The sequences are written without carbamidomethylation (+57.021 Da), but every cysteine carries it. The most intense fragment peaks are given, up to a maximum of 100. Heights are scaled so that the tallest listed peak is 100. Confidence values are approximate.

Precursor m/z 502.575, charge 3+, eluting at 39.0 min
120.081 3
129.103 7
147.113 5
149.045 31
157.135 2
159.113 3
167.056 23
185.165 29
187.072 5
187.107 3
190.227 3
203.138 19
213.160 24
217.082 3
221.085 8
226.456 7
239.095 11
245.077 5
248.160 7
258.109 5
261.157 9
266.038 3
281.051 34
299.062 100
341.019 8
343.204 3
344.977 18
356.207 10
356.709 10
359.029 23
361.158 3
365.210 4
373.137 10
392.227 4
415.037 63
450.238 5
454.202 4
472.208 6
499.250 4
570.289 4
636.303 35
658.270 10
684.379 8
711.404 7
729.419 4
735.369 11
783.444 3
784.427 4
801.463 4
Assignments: 147.11 y1; 248.16 y2; 450.24 y4; 636.30 y6; 735.37 y7; 245.08 b2; 373.14 b3; 472.21 b4; 658.27 b6; 129.10 y1-H2O; 217.08 a2
Interpretation: DEQVGELVGEAMTK
Match confidence: secure
Other contenders: none close
Theoretical neutral mass: 1504.7079 Da
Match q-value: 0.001
Measured neutral mass: 1504.703 Da

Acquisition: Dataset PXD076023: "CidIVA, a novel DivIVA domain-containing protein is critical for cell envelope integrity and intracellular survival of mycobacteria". Sample details: organism: Mycobacterium smegmatis; material: cell lysate immunoprecipitate; treatment: anti-FLAG pull-down; time: 12 h growth. Cleavage enzyme: trypsin. Recorded with HCD fragmentation (instrument: orbitrap).